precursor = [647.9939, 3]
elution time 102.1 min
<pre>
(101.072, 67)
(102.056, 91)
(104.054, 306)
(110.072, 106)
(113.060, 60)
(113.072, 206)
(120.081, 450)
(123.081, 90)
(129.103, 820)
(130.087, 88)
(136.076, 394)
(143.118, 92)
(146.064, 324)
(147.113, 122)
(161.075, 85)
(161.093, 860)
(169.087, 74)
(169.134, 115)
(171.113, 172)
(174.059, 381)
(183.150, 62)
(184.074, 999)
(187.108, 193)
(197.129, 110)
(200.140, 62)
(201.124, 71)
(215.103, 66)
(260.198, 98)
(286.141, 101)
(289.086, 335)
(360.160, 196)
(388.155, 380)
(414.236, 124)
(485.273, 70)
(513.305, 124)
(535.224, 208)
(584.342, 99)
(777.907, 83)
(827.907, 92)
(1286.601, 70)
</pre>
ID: [+42.0106]-MDVFMKGLSM[+15.9949]AKEGVVAA (fair); alternatively [+42.0106]-MDVFM[+15.9949]KGLSMAKEGVVAA (speculative)
The fragments leave the site open.
Protein match: Beta-synuclein (Sncb, Q91ZZ3)
Observed mass: 1940.960 Da
Peaks accounted for for the first candidate: 102.06 [imm(E)], 104.05 [imm(M)], 120.08 [imm(F)], 143.12 [GL-CO internal], 146.06 [a1], 161.09 [y2], 171.11 [GL internal], 174.06 [b1], 187.11 [DV-CO internal], 200.14 [AK internal], 201.12 [LS internal], 215.10 [DV internal], 286.14 [EGV internal], 289.09 [b2], 360.16 [a3], 388.16 [b3], 414.24 [KEGV internal], 535.22 [b4], 777.91 [y15^2]

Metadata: Sample: Mus musculus. Conditions of this sample: material: brain; strain: C57BL/KS; genotype: Lepr db/+; health: lean control; time: age 15 weeks. Take into account that no protease digestion was applied to these peptides. The spectra were recorded with HCD fragmentation.